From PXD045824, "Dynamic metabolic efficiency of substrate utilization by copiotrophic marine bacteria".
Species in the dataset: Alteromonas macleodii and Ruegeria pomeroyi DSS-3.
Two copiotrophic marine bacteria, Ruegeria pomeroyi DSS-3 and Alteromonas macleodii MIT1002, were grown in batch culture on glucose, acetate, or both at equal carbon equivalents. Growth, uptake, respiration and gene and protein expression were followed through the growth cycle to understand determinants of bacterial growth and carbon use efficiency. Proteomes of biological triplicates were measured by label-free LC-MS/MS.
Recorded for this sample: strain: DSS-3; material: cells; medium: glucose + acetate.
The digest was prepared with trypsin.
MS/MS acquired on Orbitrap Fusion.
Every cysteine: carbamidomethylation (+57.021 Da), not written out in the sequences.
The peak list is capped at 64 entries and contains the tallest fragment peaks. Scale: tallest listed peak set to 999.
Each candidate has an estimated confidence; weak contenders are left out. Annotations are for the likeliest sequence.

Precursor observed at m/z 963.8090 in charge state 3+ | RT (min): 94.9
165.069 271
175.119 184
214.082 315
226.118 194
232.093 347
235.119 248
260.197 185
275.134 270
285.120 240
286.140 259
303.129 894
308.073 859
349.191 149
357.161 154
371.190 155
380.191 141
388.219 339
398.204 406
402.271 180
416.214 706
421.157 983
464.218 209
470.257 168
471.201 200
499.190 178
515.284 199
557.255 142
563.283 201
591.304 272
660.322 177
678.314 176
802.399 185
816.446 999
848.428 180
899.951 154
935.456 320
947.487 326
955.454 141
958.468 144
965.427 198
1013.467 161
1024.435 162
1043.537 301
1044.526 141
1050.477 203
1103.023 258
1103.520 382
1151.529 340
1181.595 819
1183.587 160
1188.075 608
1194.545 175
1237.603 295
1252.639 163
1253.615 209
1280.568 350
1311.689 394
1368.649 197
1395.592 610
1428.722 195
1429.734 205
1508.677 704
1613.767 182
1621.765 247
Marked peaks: [(260.20, "y2 +LK"), (402.27, "y4 +AA"), (816.45, "y8"), (947.49, "y9 +M"), (1181.60, "y11 +PH"), (591.30, "y11^2"), (1252.64, "y12 +A"), (1613.77, "y15 +TEM"), (899.95, "y17^2 +GK"), (1103.02, "y20^2 +YQD"), (1188.08, "y22^2 +GL"), (1237.60, "y23^2 +V"), (232.09, "b3 +SSG"), (303.13, "b4 +A"), (416.21, "b5 +L"), (515.28, "b6 +V"), (214.08, "b3-H2O"), (285.12, "b4-H2O"), (398.20, "b5-H2O"), (275.13, "a4"), (388.22, "a5"), (286.14, "int. PTS"), (557.26, "int. PTSEAA"), (1103.52, "y20^2 isotope")]
Leading candidate: SSGALVGLYQDGKTEMAPHMPTSEAALK
ID confidence: 0.90
Elemental formula: C124H201N33O42S2
Intensity explained: 46%
Cleavages seen: 13 of 27
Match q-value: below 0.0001
Protein: Polyamine ABC trasnporter, periplasmic polyamine-binding protein (SPO3473, Q5LMT9)
Residues: 303-330
Taxon: Ruegeria pomeroyi
Precursor neutral mass: 2888.405 Da
Order taken from the database: S1-G3, G7-L8, Y9-D11, G12-K13, T14-M16, P18-H19, P21-E24, L27-K28